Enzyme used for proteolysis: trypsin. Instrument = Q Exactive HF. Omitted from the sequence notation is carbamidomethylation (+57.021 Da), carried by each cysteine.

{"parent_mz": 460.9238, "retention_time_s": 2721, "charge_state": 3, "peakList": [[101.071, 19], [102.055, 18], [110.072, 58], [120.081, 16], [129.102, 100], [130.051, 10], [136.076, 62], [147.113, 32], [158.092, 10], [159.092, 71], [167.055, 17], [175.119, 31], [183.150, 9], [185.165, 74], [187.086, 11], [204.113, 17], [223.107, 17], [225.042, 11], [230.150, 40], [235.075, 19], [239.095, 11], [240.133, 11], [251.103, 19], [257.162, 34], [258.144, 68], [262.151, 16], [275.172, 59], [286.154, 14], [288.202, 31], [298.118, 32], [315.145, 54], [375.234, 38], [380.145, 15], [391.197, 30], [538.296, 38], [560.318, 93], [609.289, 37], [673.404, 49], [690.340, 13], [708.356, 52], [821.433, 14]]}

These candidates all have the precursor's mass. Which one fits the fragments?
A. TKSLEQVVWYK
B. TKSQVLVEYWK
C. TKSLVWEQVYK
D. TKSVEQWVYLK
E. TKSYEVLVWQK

Answer: E

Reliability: 0.99
Marked peaks: 101.071 = imm(Q), 102.055 = imm(E), 129.102 = y(1)-H2O+, 136.076 = imm(Y), 147.113 = y(1)+, 159.092 = b(3)++, 223.107 = internal SY-CO, 230.150 = b(2)+, 251.103 = internal SY, 257.162 = y(2)-H2O+, 258.144 = y(2)-NH3+, 275.172 = y(2)+, 286.154 = internal VW, 315.145 = internal WQ, 380.145 = internal SYE, 560.318 = y(4)+, 609.289 = b(5)+, 673.404 = y(5)+, 690.340 = b(6)-H2O+, 708.356 = b(6)+, 821.433 = b(7)+